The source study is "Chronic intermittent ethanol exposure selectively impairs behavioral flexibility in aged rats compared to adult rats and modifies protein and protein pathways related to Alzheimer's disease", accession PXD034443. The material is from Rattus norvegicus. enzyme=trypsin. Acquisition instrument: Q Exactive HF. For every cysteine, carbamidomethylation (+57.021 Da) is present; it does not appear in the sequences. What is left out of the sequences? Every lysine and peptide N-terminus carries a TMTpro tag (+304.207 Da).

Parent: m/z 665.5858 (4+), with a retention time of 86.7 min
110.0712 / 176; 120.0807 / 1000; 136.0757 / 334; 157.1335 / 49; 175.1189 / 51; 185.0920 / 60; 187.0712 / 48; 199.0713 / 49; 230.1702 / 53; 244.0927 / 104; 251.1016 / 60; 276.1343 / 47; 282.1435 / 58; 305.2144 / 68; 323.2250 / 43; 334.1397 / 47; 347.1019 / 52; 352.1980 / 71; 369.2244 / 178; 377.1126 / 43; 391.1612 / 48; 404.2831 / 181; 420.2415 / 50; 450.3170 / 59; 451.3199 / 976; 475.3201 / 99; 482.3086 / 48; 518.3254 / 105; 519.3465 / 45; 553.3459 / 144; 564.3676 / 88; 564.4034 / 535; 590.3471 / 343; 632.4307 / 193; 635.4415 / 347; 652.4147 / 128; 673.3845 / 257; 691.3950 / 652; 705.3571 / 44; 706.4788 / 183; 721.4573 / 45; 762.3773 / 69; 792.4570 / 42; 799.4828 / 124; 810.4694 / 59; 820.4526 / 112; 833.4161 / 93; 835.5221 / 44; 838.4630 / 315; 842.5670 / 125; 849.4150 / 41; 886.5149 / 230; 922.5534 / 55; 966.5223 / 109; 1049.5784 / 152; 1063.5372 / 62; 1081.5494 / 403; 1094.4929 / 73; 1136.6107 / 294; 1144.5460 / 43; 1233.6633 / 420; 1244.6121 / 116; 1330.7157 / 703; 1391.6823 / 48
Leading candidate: VADTFQDYFGECSEAAIK
Chance of being right: 0.99
Formula: C106[13C]14H181N23[15N]4O38S | Mass error: +0.3 ppm | Bond coverage: 15 of 17 | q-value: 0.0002 | Species: Rattus norvegicus | Neutral mass: 2658.314 Da | Residues whose order the peaks leave open: G10-C12
Peak annotations: 120.0807 -> F immonium; 136.0757 -> Y immonium; 187.0712 -> internal AD; 244.0927 -> internal QD; 276.1343 -> internal FQ; 305.2144 -> tag ion; 334.1397 -> internal FGE; 347.1019 -> internal GEC; 377.1126 -> internal ECS; 391.1612 -> internal FQD; 404.2831 -> b1; 451.3199 -> y1; 475.3201 -> b2; 564.4034 -> y2; 590.3471 -> b3; 635.4415 -> y3; 673.3845 -> b4-H2O; 691.3950 -> b4; 706.4788 -> y4; 810.4694 -> a5; 820.4526 -> b5-H2O; 835.5221 -> y5; 838.4630 -> b5; 922.5534 -> y6; 966.5223 -> b6; 1063.5372 -> b7-H2O; 1081.5494 -> b7; 1244.6121 -> b8; 1391.6823 -> b9